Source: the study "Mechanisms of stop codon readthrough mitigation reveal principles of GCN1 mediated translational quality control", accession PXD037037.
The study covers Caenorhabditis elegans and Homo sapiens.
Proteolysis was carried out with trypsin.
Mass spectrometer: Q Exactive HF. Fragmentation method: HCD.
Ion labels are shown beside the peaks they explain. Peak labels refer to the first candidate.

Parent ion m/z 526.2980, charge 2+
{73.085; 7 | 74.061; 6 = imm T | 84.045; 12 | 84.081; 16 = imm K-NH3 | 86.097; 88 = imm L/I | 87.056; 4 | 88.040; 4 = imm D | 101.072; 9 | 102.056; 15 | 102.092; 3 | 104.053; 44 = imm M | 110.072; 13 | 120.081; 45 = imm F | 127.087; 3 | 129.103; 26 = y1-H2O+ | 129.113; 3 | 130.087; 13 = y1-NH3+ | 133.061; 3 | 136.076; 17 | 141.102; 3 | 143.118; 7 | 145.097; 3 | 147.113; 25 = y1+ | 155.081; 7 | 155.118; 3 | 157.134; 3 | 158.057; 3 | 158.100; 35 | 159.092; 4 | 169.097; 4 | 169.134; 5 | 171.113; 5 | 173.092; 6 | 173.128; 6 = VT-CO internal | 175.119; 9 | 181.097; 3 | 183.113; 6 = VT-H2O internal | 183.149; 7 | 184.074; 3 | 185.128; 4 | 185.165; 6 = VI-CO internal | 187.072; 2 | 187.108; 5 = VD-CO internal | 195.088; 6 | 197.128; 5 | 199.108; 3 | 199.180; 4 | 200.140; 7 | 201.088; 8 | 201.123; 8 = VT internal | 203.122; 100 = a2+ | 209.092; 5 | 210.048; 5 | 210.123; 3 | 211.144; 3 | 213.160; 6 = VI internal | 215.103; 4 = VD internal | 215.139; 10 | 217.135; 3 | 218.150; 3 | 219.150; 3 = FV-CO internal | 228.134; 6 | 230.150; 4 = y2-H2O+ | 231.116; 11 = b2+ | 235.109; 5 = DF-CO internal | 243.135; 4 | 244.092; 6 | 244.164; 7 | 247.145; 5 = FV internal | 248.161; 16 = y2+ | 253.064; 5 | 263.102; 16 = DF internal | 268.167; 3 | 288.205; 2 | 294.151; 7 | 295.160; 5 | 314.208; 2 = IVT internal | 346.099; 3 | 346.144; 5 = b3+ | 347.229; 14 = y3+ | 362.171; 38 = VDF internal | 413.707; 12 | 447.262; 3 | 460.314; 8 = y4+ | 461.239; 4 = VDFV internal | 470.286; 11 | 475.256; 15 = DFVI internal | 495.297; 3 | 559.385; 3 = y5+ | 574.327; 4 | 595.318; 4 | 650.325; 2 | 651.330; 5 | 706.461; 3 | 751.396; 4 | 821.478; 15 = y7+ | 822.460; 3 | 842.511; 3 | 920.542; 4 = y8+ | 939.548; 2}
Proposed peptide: MVDFVIVTK, 99%
Modified residues: none | Theoretical neutral mass: 1050.5784 Da | Precursor mass error: +2.9 ppm | Source protein: Phosphatidate cytidylyltransferase, mitochondrial (Y71F9B.2, Q9N4G7) | Position in protein: 38-46 | Taxon: Caenorhabditis elegans